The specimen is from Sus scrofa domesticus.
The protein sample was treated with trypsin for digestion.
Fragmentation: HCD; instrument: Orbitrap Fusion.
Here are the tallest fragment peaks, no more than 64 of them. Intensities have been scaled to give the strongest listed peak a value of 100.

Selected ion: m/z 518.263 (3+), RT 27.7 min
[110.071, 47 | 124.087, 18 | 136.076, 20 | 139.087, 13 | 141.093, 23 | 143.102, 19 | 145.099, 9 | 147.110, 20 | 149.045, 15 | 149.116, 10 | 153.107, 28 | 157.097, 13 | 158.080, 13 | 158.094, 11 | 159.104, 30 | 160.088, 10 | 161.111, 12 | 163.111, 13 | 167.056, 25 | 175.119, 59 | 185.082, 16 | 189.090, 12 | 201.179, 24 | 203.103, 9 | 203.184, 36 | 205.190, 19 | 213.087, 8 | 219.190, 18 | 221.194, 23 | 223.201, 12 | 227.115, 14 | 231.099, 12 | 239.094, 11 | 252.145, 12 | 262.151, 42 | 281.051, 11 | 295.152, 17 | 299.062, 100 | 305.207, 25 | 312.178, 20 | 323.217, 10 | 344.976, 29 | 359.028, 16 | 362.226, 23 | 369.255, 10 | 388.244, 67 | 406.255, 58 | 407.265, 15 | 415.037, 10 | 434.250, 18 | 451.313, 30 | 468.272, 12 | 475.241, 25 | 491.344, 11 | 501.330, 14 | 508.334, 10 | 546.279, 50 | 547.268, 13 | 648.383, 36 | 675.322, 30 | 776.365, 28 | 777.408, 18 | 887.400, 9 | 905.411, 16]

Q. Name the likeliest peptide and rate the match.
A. [+304.2054]-TLEETEAYHR
Certainty: 0.99

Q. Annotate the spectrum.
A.
ion	m/z
H immonium	110.07
Y immonium	136.08
y_1-NH3	158.09
y_1	175.12
y_2-NH3	295.15
y_2	312.18
y_3	475.24
a_2	491.34
b_2-H2O	501.33
y_4	546.28
b_3	648.38
y_5	675.32
y_6	776.37
y_7-H2O	887.40
y_7	905.41

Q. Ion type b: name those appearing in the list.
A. b3.

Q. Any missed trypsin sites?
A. No missed cleavages.

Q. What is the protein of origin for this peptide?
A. Myomesin-1 (MYOM1, A0A480KXA1), residues 225 to 234 (other genes whose proteins hold it: 2).

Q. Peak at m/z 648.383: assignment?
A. m/z: 648.383 | Ion: b_3 | Description: the first 3 residues (TLE), charge 1+